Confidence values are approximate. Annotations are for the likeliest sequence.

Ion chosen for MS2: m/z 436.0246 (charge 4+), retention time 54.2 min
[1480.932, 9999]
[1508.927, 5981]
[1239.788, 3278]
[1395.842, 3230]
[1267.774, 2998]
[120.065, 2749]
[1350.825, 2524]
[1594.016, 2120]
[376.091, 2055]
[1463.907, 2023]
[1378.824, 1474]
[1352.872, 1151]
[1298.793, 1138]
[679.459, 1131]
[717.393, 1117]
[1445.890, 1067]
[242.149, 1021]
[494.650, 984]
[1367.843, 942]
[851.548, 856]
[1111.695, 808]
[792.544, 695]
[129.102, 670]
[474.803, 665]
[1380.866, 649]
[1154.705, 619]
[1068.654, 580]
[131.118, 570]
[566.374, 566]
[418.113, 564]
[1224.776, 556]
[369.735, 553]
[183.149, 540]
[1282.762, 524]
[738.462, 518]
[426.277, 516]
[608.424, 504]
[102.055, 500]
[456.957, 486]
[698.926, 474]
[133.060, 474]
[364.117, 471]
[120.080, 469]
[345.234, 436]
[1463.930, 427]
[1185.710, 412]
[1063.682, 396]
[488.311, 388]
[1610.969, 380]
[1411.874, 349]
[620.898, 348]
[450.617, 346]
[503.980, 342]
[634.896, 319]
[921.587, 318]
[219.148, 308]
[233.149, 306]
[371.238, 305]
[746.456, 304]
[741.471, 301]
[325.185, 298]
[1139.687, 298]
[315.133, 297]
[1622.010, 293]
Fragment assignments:
  1480.932 a13
  1508.927 b13
  1395.842 b12
  120.065 y1
  1594.016 a14
  1378.824 b12-NH3
  1298.793 b11
  717.393 b6
  242.149 b2
  1367.843 a12
  102.055 y1-H2O
  120.080 Imm-F
  1185.710 b10
  1610.969 y14-NH3
  233.149 y2
  746.456 b13-NH3^2
  1622.010 b14
Call: LQKAFEIAKRIPIIT
Estimated confidence: 99%
Competing matches: none
Formula: C82H141N21O20 | Calculated monoisotopic mass: 1740.0662 Da | Explained intensity: 48% | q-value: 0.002 | Observed mass: 1740.069 Da

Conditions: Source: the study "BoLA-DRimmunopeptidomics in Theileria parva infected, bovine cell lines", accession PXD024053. Material from Bos taurus was analysed. There was no protease digestion in this experiment.